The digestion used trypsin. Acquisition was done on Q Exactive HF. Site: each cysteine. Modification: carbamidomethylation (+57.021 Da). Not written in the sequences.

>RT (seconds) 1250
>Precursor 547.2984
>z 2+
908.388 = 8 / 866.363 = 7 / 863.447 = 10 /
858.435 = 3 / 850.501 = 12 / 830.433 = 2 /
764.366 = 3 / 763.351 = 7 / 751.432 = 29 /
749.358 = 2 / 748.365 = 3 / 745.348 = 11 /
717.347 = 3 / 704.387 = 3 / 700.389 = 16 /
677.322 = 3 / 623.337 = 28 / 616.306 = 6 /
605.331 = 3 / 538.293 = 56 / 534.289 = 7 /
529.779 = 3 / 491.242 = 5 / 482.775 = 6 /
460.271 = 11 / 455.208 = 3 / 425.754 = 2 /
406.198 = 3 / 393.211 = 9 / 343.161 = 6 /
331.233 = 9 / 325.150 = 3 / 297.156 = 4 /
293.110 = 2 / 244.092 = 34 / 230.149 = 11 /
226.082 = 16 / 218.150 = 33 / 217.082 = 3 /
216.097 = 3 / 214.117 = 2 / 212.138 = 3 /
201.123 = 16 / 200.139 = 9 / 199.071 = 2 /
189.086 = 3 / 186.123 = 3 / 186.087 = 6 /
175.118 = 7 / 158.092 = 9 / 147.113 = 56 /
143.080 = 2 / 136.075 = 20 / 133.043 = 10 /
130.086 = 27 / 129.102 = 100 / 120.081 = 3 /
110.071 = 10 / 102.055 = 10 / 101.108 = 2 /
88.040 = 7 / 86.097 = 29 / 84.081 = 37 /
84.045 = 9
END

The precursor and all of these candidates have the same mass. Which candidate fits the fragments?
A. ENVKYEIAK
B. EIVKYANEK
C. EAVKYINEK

Option A: ENVKYEIAK. A count of matched b and y ions gives 12 for A, 3 for B and 3 for C.

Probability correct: 99%
Identified fragments: 84.045 -> E-H2O immonium, 84.081 -> K-NH3 immonium, 86.097 -> L/I immonium, 101.108 -> K immonium, 102.055 -> a(1), 129.102 -> y(1)-H2O, 130.086 -> y(1)-NH3, 136.075 -> Y immonium, 147.113 -> y(1), 186.123 -> internal NV-CO, 200.139 -> y(2)-H2O, 201.123 -> y(2)-NH3, 214.117 -> internal NV, 216.097 -> a(2), 218.150 -> y(2), 226.082 -> b(2)-H2O, 244.092 -> b(2), 293.110 -> internal YE, 325.150 -> b(3)-H2O, 331.233 -> y(3), 343.161 -> b(3), 406.198 -> internal YEI, 425.754 -> y(7) 2+, 460.271 -> y(4), 482.775 -> y(8) 2+, 534.289 -> internal KYEI, 538.293 -> parent-H2O 2+, 605.331 -> y(5)-H2O, 616.306 -> b(5)-H2O, 623.337 -> y(5), 745.348 -> b(6)-H2O, 751.432 -> y(6), 763.351 -> b(6), 850.501 -> y(7), 858.435 -> b(7)-H2O